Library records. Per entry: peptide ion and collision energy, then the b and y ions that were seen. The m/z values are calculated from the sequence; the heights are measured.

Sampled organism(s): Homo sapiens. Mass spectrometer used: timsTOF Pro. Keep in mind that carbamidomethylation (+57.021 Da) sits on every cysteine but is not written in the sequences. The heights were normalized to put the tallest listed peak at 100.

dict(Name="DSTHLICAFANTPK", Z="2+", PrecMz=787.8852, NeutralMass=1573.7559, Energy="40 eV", ms2=[(244.166, 100, "y2"), (345.213, 25, "y3"), (441.173, 23, "b4"), (459.256, 53, "y4"), (530.293, 33, "y5"), (554.257, 50, "b5"), (667.341, 20, "b6"), (677.362, 27, "y6"), (748.399, 5, "y7"), (827.372, 19, "b7"), (898.409, 6, "b8"), (908.429, 67, "y8"), (1021.514, 30, "y9"), (1045.477, 6, "b9"), (1116.514, 12, "b10"), (1271.656, 11, "y11"), (1428.658, 15, "b13")])

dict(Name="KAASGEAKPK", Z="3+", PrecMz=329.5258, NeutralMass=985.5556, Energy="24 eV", ms2=[(244.166, 100, "y2"), (358.208, 59, "b4"), (372.261, 64, "y3"), (415.230, 7, "b5"), (443.298, 42, "y4"), (544.273, 55, "b6"), (572.340, 39, "y5"), (615.310, 33, "b7"), (629.362, 27, "y6"), (716.394, 32, "y7"), (787.431, 17, "y8")])

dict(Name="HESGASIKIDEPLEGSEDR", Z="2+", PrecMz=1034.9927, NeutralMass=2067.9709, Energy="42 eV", ms2=[(267.109, 15, "b2"), (290.146, 82, "y2"), (411.162, 51, "b4"), (563.242, 60, "y5"), (810.410, 31, "b8"), (902.421, 100, "y8"), (1038.521, 58, "b10"), (1146.491, 16, "y10"), (1167.564, 52, "b11"), (1259.575, 36, "y11")])

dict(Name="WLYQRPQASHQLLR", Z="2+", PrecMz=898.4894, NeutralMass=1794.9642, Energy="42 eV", ms2=[(300.171, 63, "b2"), (529.346, 100, "y4"), (591.293, 15, "b4"), (747.394, 67, "b5"), (753.437, 13, "y6"), (1049.585, 24, "y9")])

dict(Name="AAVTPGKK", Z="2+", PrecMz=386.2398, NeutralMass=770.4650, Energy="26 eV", ms2=[(275.208, 32, "y2"), (332.229, 12, "y3"), (429.282, 100, "y4"), (497.272, 20, "b6"), (530.330, 48, "y5"), (629.398, 22, "y6"), (700.435, 45, "y7")])

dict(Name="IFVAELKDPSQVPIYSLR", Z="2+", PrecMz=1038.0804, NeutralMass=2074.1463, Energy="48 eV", ms2=[(261.160, 24, "b2"), (288.203, 42, "y2"), (360.228, 100, "b3"), (375.235, 20, "y3"), (431.265, 53, "b4"), (538.298, 51, "y4"), (560.308, 45, "b5"), (651.382, 56, "y5"), (673.392, 83, "b6"), (748.435, 60, "y6"), (801.487, 36, "b7"), (847.504, 23, "y7"), (916.514, 12, "b8"), (1013.567, 35, "b9"), (1159.647, 35, "y10"), (1228.657, 22, "b11"), (1274.674, 20, "y11"), (1327.726, 56, "b12"), (1402.769, 10, "y12")])